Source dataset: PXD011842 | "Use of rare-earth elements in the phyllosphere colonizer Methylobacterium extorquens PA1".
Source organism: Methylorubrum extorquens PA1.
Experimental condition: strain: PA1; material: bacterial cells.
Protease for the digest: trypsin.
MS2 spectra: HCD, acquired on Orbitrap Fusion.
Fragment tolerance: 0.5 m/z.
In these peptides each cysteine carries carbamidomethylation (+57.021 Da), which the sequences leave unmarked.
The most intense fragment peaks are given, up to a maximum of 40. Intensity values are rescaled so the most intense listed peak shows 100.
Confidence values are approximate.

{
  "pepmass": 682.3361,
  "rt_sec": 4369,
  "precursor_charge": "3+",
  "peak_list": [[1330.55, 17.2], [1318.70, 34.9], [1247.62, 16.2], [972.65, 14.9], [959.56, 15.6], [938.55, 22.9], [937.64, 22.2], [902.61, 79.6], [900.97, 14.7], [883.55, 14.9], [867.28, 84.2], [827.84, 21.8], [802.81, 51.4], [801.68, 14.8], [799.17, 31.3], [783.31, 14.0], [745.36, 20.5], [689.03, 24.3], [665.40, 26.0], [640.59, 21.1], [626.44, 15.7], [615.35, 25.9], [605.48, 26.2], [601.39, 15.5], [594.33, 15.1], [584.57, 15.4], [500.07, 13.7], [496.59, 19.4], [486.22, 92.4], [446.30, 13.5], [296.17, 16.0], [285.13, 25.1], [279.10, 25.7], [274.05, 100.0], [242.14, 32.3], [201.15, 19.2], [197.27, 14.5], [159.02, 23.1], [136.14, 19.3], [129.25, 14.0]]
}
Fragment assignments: 274.05 y_2, 486.22 y_4, 601.39 y_5, 615.35 y_10^2, 689.03 y_11^2, 745.36 y_12^2, 802.81 y_13^2, 867.28 y_14^2, 902.61 y_15^2, 242.14 b_3, 972.65 b_9, 665.40 b_12^2, 285.13 a_4
Best candidate: AGLAENLFRLDEDDPDVR
Estimated probability: 99%
Not ruled out: none found
Modified residues: none
Elemental formula: C87H137N25O32
Calculated mass: 2043.9861 Da
Share of listed intensity explained: 54%
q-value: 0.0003
Measured neutral mass: 2043.986 Da